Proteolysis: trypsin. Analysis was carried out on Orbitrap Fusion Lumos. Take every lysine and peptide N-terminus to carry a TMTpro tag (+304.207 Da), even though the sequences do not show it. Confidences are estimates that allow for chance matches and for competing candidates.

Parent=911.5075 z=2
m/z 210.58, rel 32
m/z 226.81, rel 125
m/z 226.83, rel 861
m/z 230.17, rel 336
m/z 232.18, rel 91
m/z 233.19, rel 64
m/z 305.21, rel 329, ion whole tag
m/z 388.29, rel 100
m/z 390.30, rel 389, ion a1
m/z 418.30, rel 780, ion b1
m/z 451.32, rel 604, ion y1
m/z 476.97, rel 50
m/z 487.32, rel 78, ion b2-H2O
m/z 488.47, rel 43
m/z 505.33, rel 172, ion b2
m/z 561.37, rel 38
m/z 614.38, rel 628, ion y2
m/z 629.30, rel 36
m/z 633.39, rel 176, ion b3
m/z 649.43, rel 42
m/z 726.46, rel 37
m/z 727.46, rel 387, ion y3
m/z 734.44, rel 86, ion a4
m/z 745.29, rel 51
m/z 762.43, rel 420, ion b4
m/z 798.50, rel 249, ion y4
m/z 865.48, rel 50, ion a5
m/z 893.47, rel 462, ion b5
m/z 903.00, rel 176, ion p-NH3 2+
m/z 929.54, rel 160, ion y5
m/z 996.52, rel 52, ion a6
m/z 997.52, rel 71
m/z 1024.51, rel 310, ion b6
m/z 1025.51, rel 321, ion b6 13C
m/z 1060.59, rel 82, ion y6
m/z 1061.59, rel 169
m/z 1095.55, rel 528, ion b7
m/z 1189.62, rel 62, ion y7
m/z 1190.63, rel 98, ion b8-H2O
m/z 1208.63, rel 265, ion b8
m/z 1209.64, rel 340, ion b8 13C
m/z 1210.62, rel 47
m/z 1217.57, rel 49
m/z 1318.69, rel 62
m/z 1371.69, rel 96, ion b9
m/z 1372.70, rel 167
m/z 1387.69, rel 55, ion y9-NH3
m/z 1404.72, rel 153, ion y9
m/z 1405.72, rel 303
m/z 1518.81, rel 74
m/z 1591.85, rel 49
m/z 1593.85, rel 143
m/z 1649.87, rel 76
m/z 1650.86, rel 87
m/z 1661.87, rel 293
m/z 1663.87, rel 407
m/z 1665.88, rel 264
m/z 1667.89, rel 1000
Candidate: ISQEMMALYK
Conf.: very high
Other candidates: none
PTMs: only the fixed ones
Calculated mass: 1821.0026 Da
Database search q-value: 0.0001
Precursor neutral mass: 1821.000 Da
Order taken from the database: none